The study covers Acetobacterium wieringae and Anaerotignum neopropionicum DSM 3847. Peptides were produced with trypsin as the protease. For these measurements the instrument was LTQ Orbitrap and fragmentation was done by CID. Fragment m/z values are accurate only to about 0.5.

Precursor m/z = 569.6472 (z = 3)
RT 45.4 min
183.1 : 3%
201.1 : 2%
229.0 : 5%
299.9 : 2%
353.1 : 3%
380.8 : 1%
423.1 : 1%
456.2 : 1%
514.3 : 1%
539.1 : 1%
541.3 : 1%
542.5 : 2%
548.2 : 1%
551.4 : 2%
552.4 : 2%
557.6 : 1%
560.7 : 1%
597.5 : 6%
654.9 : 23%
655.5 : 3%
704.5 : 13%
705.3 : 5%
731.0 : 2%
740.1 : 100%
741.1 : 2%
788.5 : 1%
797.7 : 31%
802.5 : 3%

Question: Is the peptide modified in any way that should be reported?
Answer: No, none.

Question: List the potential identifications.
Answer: LDAVDYADKLTEIIK
Probability: 99%

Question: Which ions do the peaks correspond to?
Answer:
229.0: b2
597.5: y10++
654.9: y11++
704.5: y12++
740.1: y13++
797.7: y14++

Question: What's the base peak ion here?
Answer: Ion y13++ is the peak at m/z 740.1: the last 13 residues (AVDYADKLTEIIK), charge 2+.